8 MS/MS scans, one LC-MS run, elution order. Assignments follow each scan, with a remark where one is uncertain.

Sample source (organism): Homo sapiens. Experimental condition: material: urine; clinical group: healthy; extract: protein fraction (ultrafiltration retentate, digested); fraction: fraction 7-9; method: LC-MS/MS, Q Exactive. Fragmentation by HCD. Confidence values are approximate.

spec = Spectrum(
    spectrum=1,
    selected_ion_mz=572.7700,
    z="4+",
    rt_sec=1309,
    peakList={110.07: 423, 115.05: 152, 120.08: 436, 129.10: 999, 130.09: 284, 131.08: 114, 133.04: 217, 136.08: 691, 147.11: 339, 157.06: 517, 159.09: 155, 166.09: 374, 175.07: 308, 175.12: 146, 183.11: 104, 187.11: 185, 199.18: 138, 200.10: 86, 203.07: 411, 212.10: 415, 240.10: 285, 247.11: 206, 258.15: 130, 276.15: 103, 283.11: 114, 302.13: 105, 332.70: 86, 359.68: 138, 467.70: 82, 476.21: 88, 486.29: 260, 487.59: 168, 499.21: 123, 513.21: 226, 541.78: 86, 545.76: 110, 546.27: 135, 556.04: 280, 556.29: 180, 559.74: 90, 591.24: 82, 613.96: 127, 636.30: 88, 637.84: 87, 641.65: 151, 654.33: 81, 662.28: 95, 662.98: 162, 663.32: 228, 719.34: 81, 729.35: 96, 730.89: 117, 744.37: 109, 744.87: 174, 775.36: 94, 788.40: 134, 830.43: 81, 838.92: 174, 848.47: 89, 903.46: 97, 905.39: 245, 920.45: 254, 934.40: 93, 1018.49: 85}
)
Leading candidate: SDVM(ox)YTDWKKDKC(cam)EPLEK
Probability: 0.99
Alternatives: none found
Precursor error: +0.4 ppm
Cleavages seen: 13 of 17
Source protein: Alpha-1-acid glycoprotein 2 (ORM2, P19652)
Assigned peaks:
* 129.10 = y1-H2O
* 136.08 = immonium Y
* 203.07 = b2
* 147.11 = y1
* 175.07 = a2
* 130.09 = y1-NH3
* 486.29 = y4
* 920.45 = y14(2+)
* 663.32 = y15(3+) isotope
* 133.04 = immonium C(cam)
* 838.92 = y13(2+)
* 487.59 = y11(3+)
* 662.98 = y15(3+)
* 159.09 = immonium W
* 788.40 = y12(2+)
* 258.15 = y2-H2O
* 613.96 = y14(3+)
* 302.13 = b3
* 276.15 = y2
* 903.46 = y7
* 775.36 = y6
* 637.84 = y10(2+)
* 1018.49 = y8

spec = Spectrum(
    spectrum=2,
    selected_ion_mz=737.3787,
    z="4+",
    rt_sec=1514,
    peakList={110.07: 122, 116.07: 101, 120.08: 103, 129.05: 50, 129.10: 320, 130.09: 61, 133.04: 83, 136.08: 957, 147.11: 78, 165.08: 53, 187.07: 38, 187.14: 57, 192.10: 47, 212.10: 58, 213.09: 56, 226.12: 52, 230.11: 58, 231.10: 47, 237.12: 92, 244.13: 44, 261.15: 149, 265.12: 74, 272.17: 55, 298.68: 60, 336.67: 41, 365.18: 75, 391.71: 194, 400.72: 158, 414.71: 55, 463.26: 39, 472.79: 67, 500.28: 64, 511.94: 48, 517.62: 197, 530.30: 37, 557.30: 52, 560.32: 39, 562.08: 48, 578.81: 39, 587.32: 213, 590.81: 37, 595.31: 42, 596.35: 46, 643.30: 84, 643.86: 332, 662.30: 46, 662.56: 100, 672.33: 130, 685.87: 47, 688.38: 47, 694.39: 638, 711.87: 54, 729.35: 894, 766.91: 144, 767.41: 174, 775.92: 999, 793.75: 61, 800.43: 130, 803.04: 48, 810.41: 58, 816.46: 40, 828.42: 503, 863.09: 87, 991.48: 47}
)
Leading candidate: NYYKLRTEGDGVYTLNDKKQWINK
Probability: 0.90
Alternatives: none found
Precursor error: -6.1 ppm
Cleavages seen: 11 of 23
Source protein: Haptoglobin (HP, P00738)
Assigned peaks:
* 775.92 = y12(2+)
* 136.08 = immonium Y
* 694.39 = y11(2+)
* 643.86 = y10(2+)
* 129.10 = y1-H2O
* 587.32 = y9(2+)
* 517.62 = y12(3+)
* 767.41 = y12-NH3(2+)
* 261.15 = y2
* 766.91 = y12-H2O(2+)
* 237.12 = internal YT-CO
* 147.11 = y1
* 265.12 = internal YT
* 472.79 = y7(2+)
* 500.28 = internal LRTE
* 130.09 = y1-NH3
* 213.09 = internal TE-H2O
* 231.10 = internal TE
* 685.87 = y11-NH3(2+)
* 688.38 = y5
* 244.13 = y2-NH3
* 816.46 = y6
* 578.81 = y9-NH3(2+)
* 560.32 = y4
* 463.26 = y11(3+)
* 187.07 = internal EG
* 530.30 = y8(2+)

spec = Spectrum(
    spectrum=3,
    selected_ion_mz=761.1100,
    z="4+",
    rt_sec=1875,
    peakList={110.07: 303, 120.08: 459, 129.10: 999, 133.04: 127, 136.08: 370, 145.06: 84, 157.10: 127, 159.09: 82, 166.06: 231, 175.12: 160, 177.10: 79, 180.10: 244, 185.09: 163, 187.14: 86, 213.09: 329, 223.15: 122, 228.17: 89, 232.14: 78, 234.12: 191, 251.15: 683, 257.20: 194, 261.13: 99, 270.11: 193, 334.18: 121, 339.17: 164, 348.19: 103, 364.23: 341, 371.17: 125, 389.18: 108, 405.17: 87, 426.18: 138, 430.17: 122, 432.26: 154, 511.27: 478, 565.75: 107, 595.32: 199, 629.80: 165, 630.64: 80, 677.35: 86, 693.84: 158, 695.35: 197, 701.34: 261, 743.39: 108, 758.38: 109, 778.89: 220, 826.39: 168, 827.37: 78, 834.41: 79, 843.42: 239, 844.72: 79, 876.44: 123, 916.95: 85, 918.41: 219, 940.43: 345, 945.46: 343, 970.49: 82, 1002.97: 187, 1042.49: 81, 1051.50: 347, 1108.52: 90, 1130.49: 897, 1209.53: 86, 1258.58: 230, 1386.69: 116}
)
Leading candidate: IHIM(ox)PSMNPDGFEAVKKPDC(cam)YYSIGR
Probability: 0.99
Alternatives: none found
Precursor error: -4.5 ppm
Cleavages seen: 20 of 25
Source protein: Carboxypeptidase M (CPM, P14384)
Assigned peaks:
* 1130.49 = y9
* 251.15 = b2
* 511.27 = b4
* 120.08 = immonium F
* 136.08 = immonium Y
* 1051.50 = y18(2+)
* 940.43 = b8
* 945.46 = y16(2+)
* 364.23 = b3
* 213.09 = internal PD
* 110.07 = immonium H
* 701.34 = y18(3+)
* 843.42 = y14(2+)
* 1258.58 = y10
* 778.89 = y13(2+)
* 918.41 = y7
* 595.32 = y5
* 695.35 = b6
* 257.20 = internal KK
* 270.11 = internal PDG
* 1002.97 = y17(2+)
* 826.39 = b7
* 629.80 = y10(2+)
* 339.17 = b6-H2O(2+)
* 185.09 = internal PS
* 175.12 = y1
* 693.84 = y11(2+)
* 432.26 = y4
* 133.04 = immonium C(cam)
* 157.10 = internal PS-CO
* 223.15 = a2
* 430.17 = internal PSMN
* 758.38 = y6
* 565.75 = y9(2+)
* 261.13 = internal IM(ox)
* 1108.52 = y19(2+)
* 228.17 = internal VK
* 405.17 = internal GFEA
* 1209.53 = b11
* 677.35 = b6-H2O
* 916.95 = y15(2+)
* 1042.49 = y18-H2O(2+)
* 630.64 = y16(3+)
* 834.41 = y14-H2O(2+)
* 232.14 = y2

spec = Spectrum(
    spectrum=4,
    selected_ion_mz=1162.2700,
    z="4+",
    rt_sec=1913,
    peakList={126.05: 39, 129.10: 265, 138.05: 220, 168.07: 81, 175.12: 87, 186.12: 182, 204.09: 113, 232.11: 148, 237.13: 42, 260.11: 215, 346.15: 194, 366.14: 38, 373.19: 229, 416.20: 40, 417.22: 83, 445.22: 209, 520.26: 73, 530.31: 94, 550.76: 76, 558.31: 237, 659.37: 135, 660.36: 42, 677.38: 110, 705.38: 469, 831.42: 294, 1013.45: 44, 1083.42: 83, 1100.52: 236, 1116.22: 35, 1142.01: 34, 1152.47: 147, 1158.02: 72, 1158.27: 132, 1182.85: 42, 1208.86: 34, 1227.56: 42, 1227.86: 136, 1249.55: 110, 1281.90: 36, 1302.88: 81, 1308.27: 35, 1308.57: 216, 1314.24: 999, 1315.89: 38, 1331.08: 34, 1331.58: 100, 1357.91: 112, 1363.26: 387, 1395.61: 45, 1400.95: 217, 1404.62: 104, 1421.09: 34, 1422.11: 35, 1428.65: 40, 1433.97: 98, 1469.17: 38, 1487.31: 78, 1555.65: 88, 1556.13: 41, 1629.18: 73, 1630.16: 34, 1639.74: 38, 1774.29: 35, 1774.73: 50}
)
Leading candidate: GKC(cam)VLFPYGGC(cam)QGNGNKFYSEKEC(cam)REYC(cam)GVPGDGDEELLR isolated at M+1
Probability: 0.60
Alternatives: GKC(cam)VLFPYGGC(cam)QGN(deam)GNKFYSEKEC(cam)REYC(cam)GVPGDGDEELLR [0.20]; GKC(cam)VLFPYGGC(cam)Q(deam)GNGNKFYSEKEC(cam)REYC(cam)GVPGDGDEELLR [0.05]
Source protein: Protein AMBP (AMBP, P02760)
Assigned peaks (best match):
* 1314.24 = y34(3+)
* 705.38 = b6
* 1363.26 = y35(3+)
* 831.42 = y7
* 558.31 = b5
* 1100.52 = y10
* 373.19 = internal C(cam)VL
* 1400.95 = y36(3+)
* 260.11 = internal C(cam)V
* 445.22 = b4
* 346.15 = b3
* 186.12 = b2
* 232.11 = internal C(cam)V-CO
* 659.37 = y5
* 1249.55 = y21(2+)
* 677.38 = a6
* 1404.62 = y23(2+)
* 1331.58 = y22(2+) isotope
* 1433.97 = y37(3+)
* 175.12 = y1
* 1487.31 = y38(3+)
* 550.76 = y10(2+)
* 520.26 = internal C(cam)VLF
* 1395.61 = y23-H2O(2+)
* 1469.17 = b25(2+)
* 1639.74 = y28(2+)
* 1281.90 = y33(3+)
* 1331.08 = y22(2+)

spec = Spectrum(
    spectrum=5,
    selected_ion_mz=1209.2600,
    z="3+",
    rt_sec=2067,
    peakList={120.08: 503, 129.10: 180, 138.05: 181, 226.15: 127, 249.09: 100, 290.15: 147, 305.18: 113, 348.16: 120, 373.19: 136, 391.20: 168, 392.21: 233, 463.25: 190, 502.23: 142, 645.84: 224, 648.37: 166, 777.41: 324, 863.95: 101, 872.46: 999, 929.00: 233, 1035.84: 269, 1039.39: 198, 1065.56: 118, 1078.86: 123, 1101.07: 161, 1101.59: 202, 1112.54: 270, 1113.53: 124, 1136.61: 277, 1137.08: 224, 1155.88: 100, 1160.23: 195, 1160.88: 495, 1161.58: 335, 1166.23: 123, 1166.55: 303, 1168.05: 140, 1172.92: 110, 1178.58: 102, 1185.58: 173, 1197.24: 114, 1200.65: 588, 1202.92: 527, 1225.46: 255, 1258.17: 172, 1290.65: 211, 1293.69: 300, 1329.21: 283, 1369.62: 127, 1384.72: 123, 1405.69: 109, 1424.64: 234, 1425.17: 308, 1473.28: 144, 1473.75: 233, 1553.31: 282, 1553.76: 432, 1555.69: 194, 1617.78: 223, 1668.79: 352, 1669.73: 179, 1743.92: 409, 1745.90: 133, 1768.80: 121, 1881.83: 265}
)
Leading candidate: AAFTEC(cam)C(cam)QAADKAAC(cam)LLPKLDELRDEGKASSAK isolated at M+1
Probability: 0.90
Alternatives: none found
Cleavages seen: 18 of 32
Source protein: Albumin (ALB, P02768)
Assigned peaks:
* 872.46 = y16(2+)
* 1200.65 = y22(2+)
* 1202.92 = p-H2O(3+)
* 120.08 = immonium F
* 1743.92 = y16
* 777.41 = y8
* 1293.69 = y24(2+)
* 1329.21 = y25(2+)
* 1136.61 = y21(2+)
* 1112.54 = y30(3+)
* 1881.83 = b17
* 1225.46 = b11
* 929.00 = y17(2+)
* 392.21 = y4
* 645.84 = y12(2+)
* 1617.78 = y29(2+)
* 1290.65 = y12
* 1039.39 = b9
* 463.25 = y5
* 129.10 = y1-H2O
* 1258.17 = y23(2+)
* 391.20 = b4
* 648.37 = y7
* 1101.07 = y20(2+)
* 290.15 = b3
* 502.23 = b5-H2O
* 1168.05 = b21(2+)
* 373.19 = b4-H2O
* 226.15 = internal PK
* 1384.72 = y26-NH3(2+)
* 1065.56 = y19(2+)
* 305.18 = y3
* 1405.69 = y13
* 863.95 = y16-NH3(2+)

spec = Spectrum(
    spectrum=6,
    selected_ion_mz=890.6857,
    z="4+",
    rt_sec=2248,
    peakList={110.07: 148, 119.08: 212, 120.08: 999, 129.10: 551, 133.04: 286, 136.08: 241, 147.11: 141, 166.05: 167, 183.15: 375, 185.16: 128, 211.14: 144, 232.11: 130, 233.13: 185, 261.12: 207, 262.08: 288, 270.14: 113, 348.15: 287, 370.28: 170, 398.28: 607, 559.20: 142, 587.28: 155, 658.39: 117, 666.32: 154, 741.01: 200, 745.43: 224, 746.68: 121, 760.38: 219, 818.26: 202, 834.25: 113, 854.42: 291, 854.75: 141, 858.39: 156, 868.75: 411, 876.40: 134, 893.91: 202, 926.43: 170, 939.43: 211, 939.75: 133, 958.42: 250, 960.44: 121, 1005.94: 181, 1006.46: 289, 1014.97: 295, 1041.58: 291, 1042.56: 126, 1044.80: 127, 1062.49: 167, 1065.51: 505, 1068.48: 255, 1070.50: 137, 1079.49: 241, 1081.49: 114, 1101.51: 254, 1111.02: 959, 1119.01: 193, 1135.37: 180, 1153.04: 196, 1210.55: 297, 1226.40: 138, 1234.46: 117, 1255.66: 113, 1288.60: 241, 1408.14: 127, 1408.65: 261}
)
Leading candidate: KVAVPYSPAAGVDFELESFSERKEEEKEELM(ox)
Probability: 0.90
Alternatives: none found
Precursor error: +1.7 ppm
Cleavages seen: 12 of 30
Source protein: Carboxypeptidase E (CPE, P16870)
Assigned peaks:
* 120.08 = immonium F
* 398.28 = b4
* 1210.55 = y19(2+)
* 1014.97 = y16(2+)
* 1041.58 = b11
* 1006.46 = y16-NH3(2+)
* 348.15 = internal PYS
* 1408.65 = y24(2+) isotope
* 958.42 = y15(2+)
* 136.08 = immonium Y
* 1288.60 = y21(2+)
* 1079.49 = y17(2+)
* 745.43 = b7
* 893.91 = y14(2+)
* 1153.04 = y18(2+)
* 370.28 = a4
* 166.05 = y1
* 587.28 = internal PYSPAA
* 211.14 = b2-NH3
* 1070.50 = y17-H2O(2+)
* 1408.14 = y24(2+)
* 658.39 = b6
* 1255.66 = b13

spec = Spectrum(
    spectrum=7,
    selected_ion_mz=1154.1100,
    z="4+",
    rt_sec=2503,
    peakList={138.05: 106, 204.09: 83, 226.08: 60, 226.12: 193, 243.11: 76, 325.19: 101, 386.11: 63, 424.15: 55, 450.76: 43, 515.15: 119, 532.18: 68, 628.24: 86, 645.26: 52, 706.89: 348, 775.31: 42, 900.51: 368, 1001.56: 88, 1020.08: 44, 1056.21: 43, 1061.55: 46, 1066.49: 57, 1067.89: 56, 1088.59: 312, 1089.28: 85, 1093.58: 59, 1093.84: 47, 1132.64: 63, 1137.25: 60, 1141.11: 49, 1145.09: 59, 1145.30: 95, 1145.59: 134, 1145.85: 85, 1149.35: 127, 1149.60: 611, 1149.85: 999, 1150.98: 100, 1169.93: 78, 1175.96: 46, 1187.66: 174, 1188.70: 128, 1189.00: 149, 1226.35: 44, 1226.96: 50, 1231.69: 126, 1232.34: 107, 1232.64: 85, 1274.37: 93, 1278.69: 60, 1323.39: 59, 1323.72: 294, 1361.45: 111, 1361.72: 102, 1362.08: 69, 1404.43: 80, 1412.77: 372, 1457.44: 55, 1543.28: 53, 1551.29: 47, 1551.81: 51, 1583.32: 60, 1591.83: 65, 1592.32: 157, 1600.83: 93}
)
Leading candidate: QNC(cam)ELFEQLGEYKFQNALLVRYTKKVPQVSTPTLVEVSR isolated at M+1
Probability: 0.85
Alternatives: none found
Cleavages seen: 11 of 38
Source protein: Albumin (ALB, P02768)
Assigned peaks:
* 1149.85 = p-NH3(4+) isotope
* 1149.60 = p-NH3(4+)
* 1412.77 = y13
* 900.51 = y8
* 706.89 = y13(2+)
* 1088.59 = y10
* 1323.72 = y34(3+) isotope
* 226.12 = internal PQ
* 1187.66 = y11
* 1592.32 = b26-NH3(2+)
* 1149.35 = p-H2O(4+)
* 515.15 = b4-NH3
* 325.19 = internal VPQ
* 1150.98 = y30(3+)
* 1600.83 = b26(2+)
* 1274.37 = y33(3+)
* 1001.56 = y9
* 628.24 = b5-NH3
* 243.11 = b2
* 532.18 = b4
* 1591.83 = b26-H2O(2+)
* 386.11 = b3-NH3
* 226.08 = b2-NH3
* 1323.39 = y34(3+)
* 1457.44 = y37(3+)
* 645.26 = b5
* 1551.29 = b25(2+)
* 450.76 = y8(2+)
* 775.31 = b6-NH3

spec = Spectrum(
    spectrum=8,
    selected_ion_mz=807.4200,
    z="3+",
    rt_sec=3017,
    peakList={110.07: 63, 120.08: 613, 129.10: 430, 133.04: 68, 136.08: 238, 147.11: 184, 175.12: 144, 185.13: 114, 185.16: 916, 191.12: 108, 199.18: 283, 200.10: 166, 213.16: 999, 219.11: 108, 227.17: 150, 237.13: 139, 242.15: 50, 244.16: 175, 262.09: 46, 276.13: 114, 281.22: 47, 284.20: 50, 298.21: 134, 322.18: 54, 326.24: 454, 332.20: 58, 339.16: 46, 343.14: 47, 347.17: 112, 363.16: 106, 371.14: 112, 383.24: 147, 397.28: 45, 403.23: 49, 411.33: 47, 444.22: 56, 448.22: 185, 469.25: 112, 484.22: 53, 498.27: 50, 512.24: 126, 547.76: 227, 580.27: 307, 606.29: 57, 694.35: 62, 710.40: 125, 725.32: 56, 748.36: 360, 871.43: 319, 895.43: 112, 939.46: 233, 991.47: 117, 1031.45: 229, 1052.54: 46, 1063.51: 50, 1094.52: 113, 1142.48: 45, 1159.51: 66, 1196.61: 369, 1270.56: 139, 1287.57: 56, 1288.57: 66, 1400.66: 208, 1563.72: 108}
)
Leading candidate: LVLIAFAQYLQQC(cam)PFEDHVK isolated at M+1
Probability: 0.80
Alternatives: LVLIAFAQ(deam)YLQQC(cam)PFEDHVK [0.05]
Deamidation and a 13C precursor both add about 1 Da.
Source protein: Albumin (ALB, P02768)
Assigned peaks (best match):
* 213.16 = b2
* 185.16 = a2
* 120.08 = immonium F
* 326.24 = b3
* 129.10 = y1-H2O
* 871.43 = y7
* 199.18 = internal LI-CO
* 136.08 = immonium Y
* 1031.45 = y8
* 1400.66 = y11
* 147.11 = y1
* 200.10 = internal AQ
* 227.17 = internal LI
* 383.24 = y3
* 1270.56 = y10-NH3
* 237.13 = internal HV
* 298.21 = internal LIA
* 185.13 = internal IA
* 347.17 = internal FAQ
* 191.12 = internal AF-CO
* 1563.72 = y12
* 219.11 = internal AF
* 363.16 = internal AQY
* 133.04 = immonium C(cam)
* 1288.57 = y10 isotope
* 1159.51 = y9
* 110.07 = immonium H
* 332.20 = internal IAF
* 725.32 = internal PFEDHV
* 1287.57 = y10
* 498.27 = y4
* 242.15 = internal LQ
* 403.23 = internal IAFA
* 397.28 = internal VLIA
* 1142.48 = y9-NH3